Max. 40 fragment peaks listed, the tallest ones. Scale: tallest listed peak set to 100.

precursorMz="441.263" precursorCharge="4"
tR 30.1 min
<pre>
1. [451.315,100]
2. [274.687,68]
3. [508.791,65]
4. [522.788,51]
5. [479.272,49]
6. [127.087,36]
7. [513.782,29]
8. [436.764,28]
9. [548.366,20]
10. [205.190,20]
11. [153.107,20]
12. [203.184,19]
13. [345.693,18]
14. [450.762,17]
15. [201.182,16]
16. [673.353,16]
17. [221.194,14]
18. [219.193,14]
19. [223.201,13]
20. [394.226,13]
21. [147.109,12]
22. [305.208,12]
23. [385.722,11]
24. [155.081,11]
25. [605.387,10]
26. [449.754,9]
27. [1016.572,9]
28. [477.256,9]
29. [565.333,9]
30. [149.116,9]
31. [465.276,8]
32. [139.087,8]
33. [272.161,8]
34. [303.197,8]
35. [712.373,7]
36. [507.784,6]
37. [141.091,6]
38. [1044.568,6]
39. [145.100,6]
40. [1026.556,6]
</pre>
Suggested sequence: [iTRAQ8plex]-GDRGPIGSIGPK[iTRAQ8plex], probability 0.99
Modified residues: an iTRAQ 8-plex tag on the N-terminus and an iTRAQ 8-plex tag on K12; Elemental formula: C63[13C]14H132N22[15N]2O22; Backbone bonds with an ion: 8 of 11; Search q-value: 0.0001; Residues whose order the peaks leave open: G1-D2, R3-G4, P5-I6
Fragment assignments: 451.315: y1; 548.366: y2; 274.687: y2(2+); 605.387: y3; 303.197: y3(2+); 477.256: b2; 345.693: b4(2+); 450.762: b6(2+); 479.272: b7(2+); 1044.568: b8; 522.788: b8(2+); 673.353: b4-NH3; 1026.556: b8-H2O; 513.782: b8-H2O(2+); 1016.572: a8; 436.764: parent-H2O(4+); 127.087: int. GP-CO; 155.081: int. GP; 305.208: whole tag

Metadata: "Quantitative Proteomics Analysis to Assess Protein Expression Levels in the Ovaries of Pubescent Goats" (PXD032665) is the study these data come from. The sample material stems from Capra hircus. Conditions of this sample: strain: Anhui white goat; material: ovary; itraq mix: prepubertal and pubertal ovaries. Digestion of the proteins employed trypsin. Source instrument: Q Exactive HF.